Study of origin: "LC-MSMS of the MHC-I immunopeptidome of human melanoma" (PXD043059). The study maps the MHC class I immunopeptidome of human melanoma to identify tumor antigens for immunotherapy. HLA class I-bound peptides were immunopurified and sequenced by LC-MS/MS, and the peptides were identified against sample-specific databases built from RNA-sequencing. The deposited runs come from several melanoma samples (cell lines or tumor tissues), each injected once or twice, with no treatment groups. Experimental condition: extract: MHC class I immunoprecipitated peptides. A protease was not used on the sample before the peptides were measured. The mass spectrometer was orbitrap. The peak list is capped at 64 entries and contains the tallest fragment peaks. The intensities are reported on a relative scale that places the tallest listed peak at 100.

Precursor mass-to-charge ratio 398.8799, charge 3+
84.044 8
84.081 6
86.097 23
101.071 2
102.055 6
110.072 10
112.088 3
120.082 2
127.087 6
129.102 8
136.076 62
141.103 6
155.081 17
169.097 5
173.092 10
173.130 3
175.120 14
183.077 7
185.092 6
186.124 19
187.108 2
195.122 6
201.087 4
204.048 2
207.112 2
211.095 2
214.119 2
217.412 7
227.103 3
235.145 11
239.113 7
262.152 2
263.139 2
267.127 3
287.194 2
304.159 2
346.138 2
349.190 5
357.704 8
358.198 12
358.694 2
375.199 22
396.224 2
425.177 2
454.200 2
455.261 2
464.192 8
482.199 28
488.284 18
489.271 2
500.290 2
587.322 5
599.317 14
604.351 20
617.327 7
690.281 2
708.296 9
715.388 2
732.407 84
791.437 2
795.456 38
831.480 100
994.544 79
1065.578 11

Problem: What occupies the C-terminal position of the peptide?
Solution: Arginine, R.

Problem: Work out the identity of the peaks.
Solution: 84.044 (imm E-H2O); 101.071 (imm Q); 102.055 (a_1); 112.088 (imm R-NH3); 136.076 (imm Y); 169.097 (internal SV-H2O); 173.092 (a_2); 175.120 (y_1); 183.077 (b_2-H2O); 187.108 (internal SV); 201.087 (b_2); 235.145 (internal YV-CO); 262.152 (y_2); 263.139 (internal YV); 346.138 (b_3-H2O); 357.704 (y_6-H2O(2+)); 358.198 (y_6-NH3(2+)); 500.290 (y_4-NH3); 587.322 (y_5-NH3); 604.351 (y_5); 715.388 (y_6-NH3); 732.407 (y_6); 831.480 (y_7); 994.544 (y_8); 1065.578 (y_9)

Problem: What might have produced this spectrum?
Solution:
1. EAYVQSVRSR, 99%

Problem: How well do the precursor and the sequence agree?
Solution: m/z calculated: 398.8790. Resulting error: +2.2 ppm.

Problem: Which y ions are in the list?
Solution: y1, y2, y5, y6, y7, y8 and y9.

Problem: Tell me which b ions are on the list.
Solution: b2.